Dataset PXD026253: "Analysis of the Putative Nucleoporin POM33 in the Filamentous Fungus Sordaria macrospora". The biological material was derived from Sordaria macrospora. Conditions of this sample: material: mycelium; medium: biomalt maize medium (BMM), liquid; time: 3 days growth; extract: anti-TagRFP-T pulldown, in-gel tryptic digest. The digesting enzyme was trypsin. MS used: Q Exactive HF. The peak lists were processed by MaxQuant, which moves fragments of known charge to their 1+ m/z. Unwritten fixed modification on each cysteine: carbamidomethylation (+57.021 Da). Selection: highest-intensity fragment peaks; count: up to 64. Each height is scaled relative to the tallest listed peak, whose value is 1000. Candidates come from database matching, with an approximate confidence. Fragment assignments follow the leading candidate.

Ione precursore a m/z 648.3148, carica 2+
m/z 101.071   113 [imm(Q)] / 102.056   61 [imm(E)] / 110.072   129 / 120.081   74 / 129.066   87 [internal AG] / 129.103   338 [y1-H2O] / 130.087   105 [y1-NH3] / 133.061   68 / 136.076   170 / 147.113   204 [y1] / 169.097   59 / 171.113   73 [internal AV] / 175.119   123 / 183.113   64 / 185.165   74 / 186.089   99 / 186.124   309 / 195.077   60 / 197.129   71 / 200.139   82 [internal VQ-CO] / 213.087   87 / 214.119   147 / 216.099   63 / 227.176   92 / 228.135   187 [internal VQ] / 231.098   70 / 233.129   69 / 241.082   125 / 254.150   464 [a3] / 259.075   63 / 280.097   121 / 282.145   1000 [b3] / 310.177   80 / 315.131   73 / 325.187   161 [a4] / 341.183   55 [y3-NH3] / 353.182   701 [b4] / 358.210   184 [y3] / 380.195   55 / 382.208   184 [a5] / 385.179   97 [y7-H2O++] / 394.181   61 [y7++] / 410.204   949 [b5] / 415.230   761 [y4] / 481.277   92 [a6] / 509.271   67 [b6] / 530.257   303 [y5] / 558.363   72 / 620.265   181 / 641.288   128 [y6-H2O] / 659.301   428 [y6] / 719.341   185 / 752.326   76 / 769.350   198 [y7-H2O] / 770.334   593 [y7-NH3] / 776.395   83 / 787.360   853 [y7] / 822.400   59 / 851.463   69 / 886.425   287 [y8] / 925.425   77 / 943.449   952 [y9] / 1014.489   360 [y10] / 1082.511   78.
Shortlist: {"(pyro)-QAVAGVQEDGPNK": "99%"}
PTMs: cyclisation to pyroglutamate on the N-terminus | Formula: C54H86N16O21 | Precursor error: -0.2 ppm | Backbone bonds with an ion: 9 of 12 | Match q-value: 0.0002 | From protein: AMP-dependent synthetase/ligase domain-containing protein (SMACR_03238, A0A8S8ZUA7) | Position in protein: 111-123 | Precursor neutral mass: 1294.615 Da